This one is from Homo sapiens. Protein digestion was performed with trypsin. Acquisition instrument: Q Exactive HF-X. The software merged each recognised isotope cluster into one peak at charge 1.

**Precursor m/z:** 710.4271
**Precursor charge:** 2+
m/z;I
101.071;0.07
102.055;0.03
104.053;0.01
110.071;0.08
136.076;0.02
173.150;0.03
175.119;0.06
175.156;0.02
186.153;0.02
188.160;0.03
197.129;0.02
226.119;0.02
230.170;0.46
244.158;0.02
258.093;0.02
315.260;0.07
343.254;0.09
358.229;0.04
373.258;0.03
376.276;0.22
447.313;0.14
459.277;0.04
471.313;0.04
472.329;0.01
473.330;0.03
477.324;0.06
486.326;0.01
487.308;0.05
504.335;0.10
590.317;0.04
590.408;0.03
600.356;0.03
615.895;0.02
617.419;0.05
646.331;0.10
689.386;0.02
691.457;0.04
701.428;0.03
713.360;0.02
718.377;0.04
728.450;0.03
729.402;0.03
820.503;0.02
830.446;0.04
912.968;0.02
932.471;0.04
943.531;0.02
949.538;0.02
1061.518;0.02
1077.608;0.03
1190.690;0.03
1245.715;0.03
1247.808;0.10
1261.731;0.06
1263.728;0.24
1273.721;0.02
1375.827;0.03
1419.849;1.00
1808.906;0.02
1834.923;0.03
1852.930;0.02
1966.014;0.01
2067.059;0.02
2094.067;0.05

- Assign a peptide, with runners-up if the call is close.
  (+229.16)-LQEETLTK(+229.16)
Confidence: 99%

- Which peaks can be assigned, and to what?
  101.071 imm Q, 102.055 imm E, 230.170 whole tag, 315.260 a1, 343.254 b1, 376.276 y1, 471.313 b2, 477.324 y2, 590.408 y3, 600.356 b3, 691.457 y4, 701.428 precursor-H2O 2+, 729.402 b4, 820.503 y5, 830.446 b5, 943.531 b6, 949.538 y6, 1077.608 y7, 1419.849 precursor

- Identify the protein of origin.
  KH domain-containing, RNA-binding, signal transduction-associated protein 3 (KHDRBS3, O75525), residues 87 to 94.